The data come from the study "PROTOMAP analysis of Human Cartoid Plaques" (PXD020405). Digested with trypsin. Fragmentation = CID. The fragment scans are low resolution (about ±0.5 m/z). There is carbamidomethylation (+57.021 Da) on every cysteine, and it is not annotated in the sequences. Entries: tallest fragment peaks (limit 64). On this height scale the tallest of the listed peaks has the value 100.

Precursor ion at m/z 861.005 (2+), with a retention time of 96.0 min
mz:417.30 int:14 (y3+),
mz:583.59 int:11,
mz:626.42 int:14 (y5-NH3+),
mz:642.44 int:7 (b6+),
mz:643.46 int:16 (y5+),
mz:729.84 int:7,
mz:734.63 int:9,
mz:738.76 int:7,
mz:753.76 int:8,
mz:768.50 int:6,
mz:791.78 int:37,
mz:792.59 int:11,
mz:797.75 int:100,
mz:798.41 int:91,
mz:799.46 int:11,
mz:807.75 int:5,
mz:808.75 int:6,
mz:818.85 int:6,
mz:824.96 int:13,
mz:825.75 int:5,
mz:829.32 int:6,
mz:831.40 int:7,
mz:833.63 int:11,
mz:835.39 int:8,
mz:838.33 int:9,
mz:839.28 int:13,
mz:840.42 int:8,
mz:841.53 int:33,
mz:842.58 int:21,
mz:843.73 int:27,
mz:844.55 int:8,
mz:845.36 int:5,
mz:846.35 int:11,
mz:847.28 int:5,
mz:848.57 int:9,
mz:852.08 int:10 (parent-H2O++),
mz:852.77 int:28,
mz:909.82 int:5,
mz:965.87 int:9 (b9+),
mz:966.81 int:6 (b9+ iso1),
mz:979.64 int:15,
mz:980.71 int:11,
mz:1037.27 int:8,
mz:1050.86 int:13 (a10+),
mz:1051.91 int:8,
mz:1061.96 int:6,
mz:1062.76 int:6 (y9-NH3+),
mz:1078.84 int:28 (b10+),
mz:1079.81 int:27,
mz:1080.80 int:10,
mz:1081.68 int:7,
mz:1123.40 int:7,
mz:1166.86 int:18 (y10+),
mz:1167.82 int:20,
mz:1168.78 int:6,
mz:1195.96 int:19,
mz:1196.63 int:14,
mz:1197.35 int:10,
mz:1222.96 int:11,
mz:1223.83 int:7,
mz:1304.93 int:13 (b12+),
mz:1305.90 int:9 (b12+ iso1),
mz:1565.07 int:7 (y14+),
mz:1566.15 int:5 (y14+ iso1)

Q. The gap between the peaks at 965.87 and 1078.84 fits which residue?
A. Spacing 112.97 -> leucine or isoleucine (L/I), residue mass 113.08.

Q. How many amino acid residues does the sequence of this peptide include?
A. It contains 15 residues.

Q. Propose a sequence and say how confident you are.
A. RSIVVSPILIPENQR (prob. 99%)